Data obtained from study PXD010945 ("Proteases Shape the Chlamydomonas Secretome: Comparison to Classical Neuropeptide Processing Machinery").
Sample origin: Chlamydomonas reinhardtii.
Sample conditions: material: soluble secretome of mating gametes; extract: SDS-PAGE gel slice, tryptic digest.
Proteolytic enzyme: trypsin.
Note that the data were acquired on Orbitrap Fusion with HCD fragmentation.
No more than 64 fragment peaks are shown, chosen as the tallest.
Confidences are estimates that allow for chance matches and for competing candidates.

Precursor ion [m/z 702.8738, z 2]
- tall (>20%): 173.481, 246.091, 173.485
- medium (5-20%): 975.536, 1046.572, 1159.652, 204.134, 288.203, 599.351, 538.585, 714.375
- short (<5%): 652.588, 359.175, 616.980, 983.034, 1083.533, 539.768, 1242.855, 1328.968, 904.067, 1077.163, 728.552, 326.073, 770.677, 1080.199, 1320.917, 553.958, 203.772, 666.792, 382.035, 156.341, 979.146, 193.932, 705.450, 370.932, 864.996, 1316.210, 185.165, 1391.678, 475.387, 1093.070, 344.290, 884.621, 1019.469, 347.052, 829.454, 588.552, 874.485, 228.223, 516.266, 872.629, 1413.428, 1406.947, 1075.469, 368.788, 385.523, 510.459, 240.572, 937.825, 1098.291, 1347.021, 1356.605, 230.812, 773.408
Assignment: MNIATDVTELIGK (highly likely, 90%)
Mods: none
Molecular formula: C60H105N15O21S
Precursor error: +0.0 ppm
Matched intensity: 17%
Cleavages seen: 5 of 12
Neutral mass: 1403.733 Da
Order not fixed by the main ion series: M1-N2, D6-I11, G12-K13
Fragment matches:
b2+ 246.091
y9+ 975.536
y10+ 1046.572
y11+ 1159.652
y2+ 204.134
b3+ 359.175
y8+ 874.485